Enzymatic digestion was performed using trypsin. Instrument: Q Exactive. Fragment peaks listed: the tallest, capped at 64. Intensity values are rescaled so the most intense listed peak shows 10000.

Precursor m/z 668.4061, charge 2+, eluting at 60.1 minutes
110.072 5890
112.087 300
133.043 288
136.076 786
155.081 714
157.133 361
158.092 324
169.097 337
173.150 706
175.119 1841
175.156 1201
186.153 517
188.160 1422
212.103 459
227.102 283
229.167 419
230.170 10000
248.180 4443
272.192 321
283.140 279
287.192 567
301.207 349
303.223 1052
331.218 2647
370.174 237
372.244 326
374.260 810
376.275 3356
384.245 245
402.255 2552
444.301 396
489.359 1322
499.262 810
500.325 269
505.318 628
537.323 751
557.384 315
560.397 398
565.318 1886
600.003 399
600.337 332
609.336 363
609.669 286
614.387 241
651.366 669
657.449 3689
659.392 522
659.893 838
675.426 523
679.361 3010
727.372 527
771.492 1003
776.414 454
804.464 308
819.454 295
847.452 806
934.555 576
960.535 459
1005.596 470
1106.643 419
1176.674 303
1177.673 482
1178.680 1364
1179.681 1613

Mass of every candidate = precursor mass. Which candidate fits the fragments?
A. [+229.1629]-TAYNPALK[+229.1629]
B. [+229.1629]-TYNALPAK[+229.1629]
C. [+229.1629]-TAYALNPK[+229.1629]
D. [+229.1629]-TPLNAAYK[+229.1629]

[+229.1629]-TAYNPALK[+229.1629], option A.

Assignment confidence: 0.99
What each peak is: 136.076 = immonium Y; 230.170 = cleaved tag; 283.140 = int(NPA); 303.223 = a1; 331.218 = b1; 374.260 = a2; 376.275 = y1; 384.245 = b2-H2O; 402.255 = b2; 489.359 = y2; 537.323 = a3; 560.397 = y3; 565.318 = b3; 651.366 = a4; 657.449 = y4; 659.893 = prec-NH3²⁺; 679.361 = b4; 771.492 = y5; 776.414 = b5; 819.454 = a6; 847.452 = b6; 934.555 = y6; 960.535 = b7; 1005.596 = y7